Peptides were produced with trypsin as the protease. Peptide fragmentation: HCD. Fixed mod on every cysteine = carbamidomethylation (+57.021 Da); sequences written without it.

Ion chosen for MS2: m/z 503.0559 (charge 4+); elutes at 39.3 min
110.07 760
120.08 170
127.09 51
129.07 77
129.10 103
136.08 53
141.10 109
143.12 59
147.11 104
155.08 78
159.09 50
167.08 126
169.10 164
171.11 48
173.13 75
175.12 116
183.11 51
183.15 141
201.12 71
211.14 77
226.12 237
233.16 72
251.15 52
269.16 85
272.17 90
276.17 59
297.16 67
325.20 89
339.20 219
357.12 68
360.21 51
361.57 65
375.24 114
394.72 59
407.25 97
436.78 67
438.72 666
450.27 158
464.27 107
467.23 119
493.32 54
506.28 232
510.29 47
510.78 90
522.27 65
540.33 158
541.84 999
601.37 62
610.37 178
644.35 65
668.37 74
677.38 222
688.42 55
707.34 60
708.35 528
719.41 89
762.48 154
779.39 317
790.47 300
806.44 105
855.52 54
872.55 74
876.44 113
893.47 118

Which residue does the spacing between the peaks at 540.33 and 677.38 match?
Gap 137.05: histidine (H), residue mass 137.06.

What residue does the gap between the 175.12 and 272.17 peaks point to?
The difference is 97.05, which corresponds to proline (P), residue mass 97.05.

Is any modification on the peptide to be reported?
No.

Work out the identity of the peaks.
- y9^2+, 541.84
- immonium H, 110.07
- b7, 790.47
- b6, 677.38
- b6^2+, 339.20
- y10^2+, 610.37
- immonium F, 120.08
- b5, 540.33
- a7, 762.48
- PI-28 internal, 183.15
- y1, 175.12
- b8^2+, 464.27
- y10^3+, 407.25
- y2, 272.17
- PI internal, 211.14
- y7, 872.55
- y7^2+, 436.78
- y9^3+, 361.57
- y5, 688.42
- y7-17, 855.52
- y8^2+, 493.32
- HL internal, 251.15
- b2-17^2+, 127.09

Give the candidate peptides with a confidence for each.
RLQAAHLHPIAIFIRPR
Estimated confidence: 99%
Looks chimeric with: AGPAWM[+15.9949]VTR, 2+, precursor 502.75. Ions: b2 129.07, b3 226.12, y2 276.17, b4 297.16, y3 375.24, y4 522.27, y5 708.35, y6 779.39, y7 876.44